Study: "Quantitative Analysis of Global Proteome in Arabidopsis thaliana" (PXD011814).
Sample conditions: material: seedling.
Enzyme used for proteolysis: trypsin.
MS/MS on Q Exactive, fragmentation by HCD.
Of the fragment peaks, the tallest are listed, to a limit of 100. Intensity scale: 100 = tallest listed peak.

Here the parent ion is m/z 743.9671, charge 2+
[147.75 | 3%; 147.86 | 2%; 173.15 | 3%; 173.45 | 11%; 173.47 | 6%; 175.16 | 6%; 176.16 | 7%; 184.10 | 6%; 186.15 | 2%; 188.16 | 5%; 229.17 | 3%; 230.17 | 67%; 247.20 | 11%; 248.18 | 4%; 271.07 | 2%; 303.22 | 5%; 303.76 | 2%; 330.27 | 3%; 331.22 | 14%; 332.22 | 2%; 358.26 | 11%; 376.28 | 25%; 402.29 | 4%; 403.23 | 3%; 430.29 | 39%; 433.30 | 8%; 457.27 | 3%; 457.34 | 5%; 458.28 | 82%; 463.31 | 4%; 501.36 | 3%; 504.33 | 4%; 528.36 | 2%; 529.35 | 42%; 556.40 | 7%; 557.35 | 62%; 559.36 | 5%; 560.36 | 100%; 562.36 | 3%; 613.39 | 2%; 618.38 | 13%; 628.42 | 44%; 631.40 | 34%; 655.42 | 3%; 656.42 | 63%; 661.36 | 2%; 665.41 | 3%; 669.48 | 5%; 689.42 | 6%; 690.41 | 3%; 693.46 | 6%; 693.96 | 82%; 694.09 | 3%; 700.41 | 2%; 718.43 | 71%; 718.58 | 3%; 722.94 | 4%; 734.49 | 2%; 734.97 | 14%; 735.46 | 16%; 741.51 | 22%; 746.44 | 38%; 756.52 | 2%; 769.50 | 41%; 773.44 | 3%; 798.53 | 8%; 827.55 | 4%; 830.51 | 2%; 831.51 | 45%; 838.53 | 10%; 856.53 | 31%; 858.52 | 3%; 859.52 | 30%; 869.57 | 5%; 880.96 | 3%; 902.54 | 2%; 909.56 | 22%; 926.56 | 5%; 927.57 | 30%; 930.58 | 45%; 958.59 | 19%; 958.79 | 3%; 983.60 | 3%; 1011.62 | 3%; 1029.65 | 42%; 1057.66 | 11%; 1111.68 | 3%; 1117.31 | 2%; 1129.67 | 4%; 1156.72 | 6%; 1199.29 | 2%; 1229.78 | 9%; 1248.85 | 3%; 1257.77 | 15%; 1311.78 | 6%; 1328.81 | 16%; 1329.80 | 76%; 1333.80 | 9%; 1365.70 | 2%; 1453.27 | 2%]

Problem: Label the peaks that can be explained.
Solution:
230.17,whole tag
303.22,a1
331.22,b1
358.26,y1-H2O
376.28,y1
402.29,a2
430.29,b2
433.30,y2
501.36,a3
504.33,y3
529.35,b3
618.38,y5
628.42,b4
689.42,y6
734.97,p-H2O^2
735.46,p-NH3^2
741.51,b5
746.44,y7
798.53,b6
859.52,y8
869.57,b7
958.59,y9
983.60,b9
1057.66,y10
1156.72,y11

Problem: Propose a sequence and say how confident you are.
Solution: {"[TMT6plex]-TVVVIGAGGAGK[TMT6plex]": "90%"}

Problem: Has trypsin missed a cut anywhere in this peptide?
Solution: None.

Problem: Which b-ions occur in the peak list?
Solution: b1, b2, b3, b4, b5, b6, b7 and b9.